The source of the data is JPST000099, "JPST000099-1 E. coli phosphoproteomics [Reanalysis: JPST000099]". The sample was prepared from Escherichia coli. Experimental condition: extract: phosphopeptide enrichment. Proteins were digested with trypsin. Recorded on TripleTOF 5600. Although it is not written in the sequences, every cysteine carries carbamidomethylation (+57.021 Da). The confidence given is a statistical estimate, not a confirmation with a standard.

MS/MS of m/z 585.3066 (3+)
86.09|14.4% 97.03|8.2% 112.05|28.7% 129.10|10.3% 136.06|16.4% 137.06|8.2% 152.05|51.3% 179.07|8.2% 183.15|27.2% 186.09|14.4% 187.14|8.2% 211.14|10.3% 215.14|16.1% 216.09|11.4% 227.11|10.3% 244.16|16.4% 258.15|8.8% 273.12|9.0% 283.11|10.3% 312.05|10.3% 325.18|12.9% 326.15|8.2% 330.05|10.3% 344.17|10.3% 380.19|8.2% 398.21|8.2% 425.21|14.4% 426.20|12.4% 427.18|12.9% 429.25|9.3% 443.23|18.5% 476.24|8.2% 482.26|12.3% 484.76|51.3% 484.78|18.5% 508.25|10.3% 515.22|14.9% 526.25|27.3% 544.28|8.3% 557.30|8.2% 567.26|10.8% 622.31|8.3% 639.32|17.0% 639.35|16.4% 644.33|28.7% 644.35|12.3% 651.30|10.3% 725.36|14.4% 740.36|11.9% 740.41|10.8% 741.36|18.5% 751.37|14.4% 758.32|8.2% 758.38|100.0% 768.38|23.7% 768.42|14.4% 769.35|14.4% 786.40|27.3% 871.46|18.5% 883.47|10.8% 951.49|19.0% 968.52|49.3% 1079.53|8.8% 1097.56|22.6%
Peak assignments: y2 244.16; y4 429.25; y5 557.30; y6 644.33; y7 758.38; y8 871.46; y9 968.52; y9^2+ 484.76; y10 1097.56; b2 186.09; b5 443.23; b6 544.28; b8 786.40; b9 883.47; y7-H2O 740.36; y7-NH3 741.36; y9-NH3 951.49; y10-H2O 1079.53; b4-H2O 326.15; b5-H2O 425.21; b5-NH3 426.20; b7-H2O 639.35; b8-H2O 768.38; int. PI 211.14; int. TL 215.14; int. TGV 258.15
Peptide: ANTGVTLEPINSQNAPK (0.99)
Mods: none
Formula: C74H124N22O27
Error: -1.5 ppm
Intensity explained: 51%
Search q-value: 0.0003
Protein: Glutamate/gamma-aminobutyrate antiporter (gadC, P58229)
Residues: 473-489
Protein's organism: Escherichia coli